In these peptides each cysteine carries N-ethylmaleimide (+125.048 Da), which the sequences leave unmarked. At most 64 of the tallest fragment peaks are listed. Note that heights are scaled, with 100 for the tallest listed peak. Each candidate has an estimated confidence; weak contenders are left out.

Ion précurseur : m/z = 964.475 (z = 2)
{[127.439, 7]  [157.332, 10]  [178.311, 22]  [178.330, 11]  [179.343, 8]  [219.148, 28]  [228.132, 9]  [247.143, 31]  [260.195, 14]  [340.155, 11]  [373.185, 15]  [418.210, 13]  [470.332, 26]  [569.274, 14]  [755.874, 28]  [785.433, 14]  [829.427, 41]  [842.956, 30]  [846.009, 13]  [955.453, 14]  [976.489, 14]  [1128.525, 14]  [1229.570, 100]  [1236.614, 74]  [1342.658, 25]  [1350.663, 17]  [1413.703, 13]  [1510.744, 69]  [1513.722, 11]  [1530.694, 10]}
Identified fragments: 260.195 = y2 +LK, 470.332 = y4 +PI, 785.433 = y7 +ADE, 1128.525 = y9 +CD, 1229.570 = y10 +T, 1342.658 = y11 +I, 1413.703 = y12 +A, 1510.744 = y13 +P, 755.874 = y13++, 247.143 = b2 +FV, 418.210 = b4 +GN, 569.274 = b6-NH3, 219.148 = a2, 955.453 = precursor-H2O++
Hits:
1. FVGNPAITCDADEPILK | confident, 99%
PTMs: only the fixed ones | Chemical formula: C86H134N20O28S | Calculated mass: 1926.9397 Da | Bond coverage: 9 of 16 | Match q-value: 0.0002 | Measured neutral mass: 1926.935 Da | Residues whose order the peaks leave open: F1-V2, G3-N4, C9-D10, A11-E13, P14-I15, L16-K17

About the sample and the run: The study covers Yarrowia lipolytica and Rhodotorula toruloides. Conditions of this sample: strain: IFO0880; material: cells; method: label-free data-dependent acquisition, Orbitrap Fusion Lumos. Peptides were produced with trypsin as the protease. Fragmentation: HCD.